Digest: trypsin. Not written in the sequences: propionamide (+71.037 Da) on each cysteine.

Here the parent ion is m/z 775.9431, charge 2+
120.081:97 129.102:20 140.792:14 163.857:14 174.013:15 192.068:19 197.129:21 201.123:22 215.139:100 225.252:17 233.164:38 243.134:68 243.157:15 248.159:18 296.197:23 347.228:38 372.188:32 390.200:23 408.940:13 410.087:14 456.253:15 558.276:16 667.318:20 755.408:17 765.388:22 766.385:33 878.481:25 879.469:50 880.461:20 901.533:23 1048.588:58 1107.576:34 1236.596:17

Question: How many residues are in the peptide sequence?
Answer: Peptide length = 13 residues.

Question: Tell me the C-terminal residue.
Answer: Residue: lysine (K).

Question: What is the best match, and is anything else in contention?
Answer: EIFLFNDLLVVTK
Conf.: almost certain, 99%
Lower-ranked matches: none close

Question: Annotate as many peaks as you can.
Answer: 120.08 (imm F), 129.10 (y(1)-H2O), 201.12 (int(VT)), 215.14 (a(2)), 243.13 (b(2)), 248.16 (y(2)), 347.23 (y(3)), 372.19 (b(3)-H2O), 390.20 (b(3)), 901.53 (y(8)), 1048.59 (y(9))

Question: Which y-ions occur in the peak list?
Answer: y2, y3, y8 and y9.

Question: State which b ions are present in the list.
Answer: b2 and b3.